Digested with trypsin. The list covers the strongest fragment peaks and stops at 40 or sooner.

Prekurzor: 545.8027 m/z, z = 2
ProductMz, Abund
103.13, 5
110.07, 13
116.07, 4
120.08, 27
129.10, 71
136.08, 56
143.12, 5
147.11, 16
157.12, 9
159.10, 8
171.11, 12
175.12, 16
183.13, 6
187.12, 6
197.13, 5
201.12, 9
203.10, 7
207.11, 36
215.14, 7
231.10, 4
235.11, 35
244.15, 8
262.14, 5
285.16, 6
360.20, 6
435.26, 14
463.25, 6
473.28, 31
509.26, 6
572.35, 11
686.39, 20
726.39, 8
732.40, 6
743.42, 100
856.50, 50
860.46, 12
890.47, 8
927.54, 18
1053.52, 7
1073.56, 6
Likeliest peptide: YAIGNVINAR
Confidence in the match: 99%
Other candidates: n/a
PTMs: none
Formula: C48H79N15O14
Monoisotopic mass: 1089.5931 Da
Precursor mass error: -2.1 ppm
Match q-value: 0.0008
Observed mass: 1089.591 Da
Residues the ladder does not order: N8-R10
Annotation: 136.08 = immonium Y, 207.11 = a2, 235.11 = b2, 285.16 = int(IGN), 360.20 = y3, 473.28 = y4, 572.35 = y5, 686.39 = y6, 726.39 = y7-NH3, 743.42 = y7, 856.50 = y8, 927.54 = y9